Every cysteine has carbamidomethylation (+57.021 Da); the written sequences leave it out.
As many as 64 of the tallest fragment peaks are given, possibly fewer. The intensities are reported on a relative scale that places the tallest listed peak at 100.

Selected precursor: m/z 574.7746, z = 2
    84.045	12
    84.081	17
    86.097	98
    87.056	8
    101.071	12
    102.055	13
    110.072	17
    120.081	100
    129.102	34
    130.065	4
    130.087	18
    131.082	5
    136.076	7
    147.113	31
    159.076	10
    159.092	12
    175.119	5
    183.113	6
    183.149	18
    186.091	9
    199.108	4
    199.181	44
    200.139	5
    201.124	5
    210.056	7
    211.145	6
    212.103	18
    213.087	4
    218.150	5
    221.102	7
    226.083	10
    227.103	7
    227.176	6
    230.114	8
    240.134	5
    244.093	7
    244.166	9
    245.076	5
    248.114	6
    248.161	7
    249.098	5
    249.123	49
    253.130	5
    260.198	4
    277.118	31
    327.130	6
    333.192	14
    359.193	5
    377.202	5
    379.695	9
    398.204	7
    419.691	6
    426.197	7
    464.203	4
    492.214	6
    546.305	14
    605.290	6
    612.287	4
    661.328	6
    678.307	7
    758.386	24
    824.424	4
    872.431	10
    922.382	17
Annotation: 84.045 immonium E-H2O, 84.081 immonium K-NH3, 87.056 immonium N, 102.055 immonium E, 120.081 immonium F, 129.102 y1-H2O, 130.087 y1-NH3, 147.113 y1, 159.092 immonium W, 249.123 a2, 277.118 b2, 327.130 int NPD, 333.192 y2, 379.695 y7 2+, 426.197 int PDGGV, 546.305 y5, 661.328 y6, 758.386 y7, 872.431 y8
Proposed peptide: FENPDGGVWK
Estimated confidence: 0.99
Molecular formula: C53H73N13O16
Calculated mass: 1147.5298 Da
Precursor mass error: +4.2 ppm
Bond coverage: 6 of 9
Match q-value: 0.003
Protein match: Alpha-mannosidase (aman-2, Q2PJ74)
Neutral mass: 1147.535 Da
Order taken from the database: F1-E2, G6-V8

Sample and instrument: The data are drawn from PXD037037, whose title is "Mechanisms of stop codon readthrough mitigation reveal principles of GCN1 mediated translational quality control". Species listed for the study: Caenorhabditis elegans and Homo sapiens. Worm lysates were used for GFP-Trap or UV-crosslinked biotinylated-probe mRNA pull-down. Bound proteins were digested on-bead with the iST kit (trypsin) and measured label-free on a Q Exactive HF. Proteolytic enzyme: trypsin. Instrument used: Q Exactive HF. Fragmentation used: HCD.